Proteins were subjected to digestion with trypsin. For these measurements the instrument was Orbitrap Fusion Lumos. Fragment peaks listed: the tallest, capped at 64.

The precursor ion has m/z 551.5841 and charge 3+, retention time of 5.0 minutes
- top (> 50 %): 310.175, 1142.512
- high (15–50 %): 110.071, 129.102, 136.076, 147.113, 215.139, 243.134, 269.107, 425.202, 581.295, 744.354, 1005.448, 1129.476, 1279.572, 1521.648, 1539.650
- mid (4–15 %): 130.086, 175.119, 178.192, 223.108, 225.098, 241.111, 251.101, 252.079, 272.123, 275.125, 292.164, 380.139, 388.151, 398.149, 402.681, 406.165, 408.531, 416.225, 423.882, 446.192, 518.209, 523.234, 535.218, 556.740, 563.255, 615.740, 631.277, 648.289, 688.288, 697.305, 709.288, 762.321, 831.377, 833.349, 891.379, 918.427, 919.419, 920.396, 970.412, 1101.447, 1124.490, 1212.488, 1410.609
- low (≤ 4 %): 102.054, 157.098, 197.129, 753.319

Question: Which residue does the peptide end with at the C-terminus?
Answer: That is lysine (K).

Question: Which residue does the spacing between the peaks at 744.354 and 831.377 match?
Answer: Difference 87.023, in line with serine (S) (residue mass 87.032).

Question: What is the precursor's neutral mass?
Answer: First m/z − 1.00728, then × 3: 1651.730 Da.

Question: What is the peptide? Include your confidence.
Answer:
1. LEMHHSSSYGVDYK (prob. 0.99)

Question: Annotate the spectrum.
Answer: 147.113 [y1] | 310.175 [y2] | 425.202 [y3] | 581.295 [y5] | 744.354 [y6] | 831.377 [y7] | 918.427 [y8] | 1005.448 [y9] | 1142.512 [y10] | 1279.572 [y11] | 1410.609 [y12] | 1539.650 [y13] | 243.134 [b2] | 648.289 [b5] | 1129.476 [b10] | 129.102 [y1-H2O] | 130.086 [y1-NH3] | 292.164 [y2-H2O] | 1124.490 [y10-H2O] | 631.277 [y11-H2O++] | 697.305 [y12-NH3++] | 1521.648 [y13-H2O] | 402.681 [b7-H2O++] | 891.379 [b8-H2O] | 446.192 [b8-H2O++] | 215.139 [a2] | 157.098 [int GV] | 223.108 [int SY-CO] | 225.098 [int HS] | 241.111 [int MH-CO] | 251.101 [int SY] | 269.107 [int MH] | 272.123 [int GVD] | 275.125 [int HH] | 380.139 [int EMH-H2O] | 398.149 [int EMH] | 406.165 [int MHH] | 102.054 [imm. E] | 110.071 [imm. H] | 136.076 [imm. Y]

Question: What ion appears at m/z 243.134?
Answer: That peak, m/z 243.134, is b2: the first 2 residues (LE), charge 1+.

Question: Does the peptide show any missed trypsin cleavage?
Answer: There are none.

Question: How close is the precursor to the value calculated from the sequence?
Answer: Theoretical m/z = 551.5840, thus error = +0.3 ppm.

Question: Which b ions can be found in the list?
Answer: b2, b5 and b10.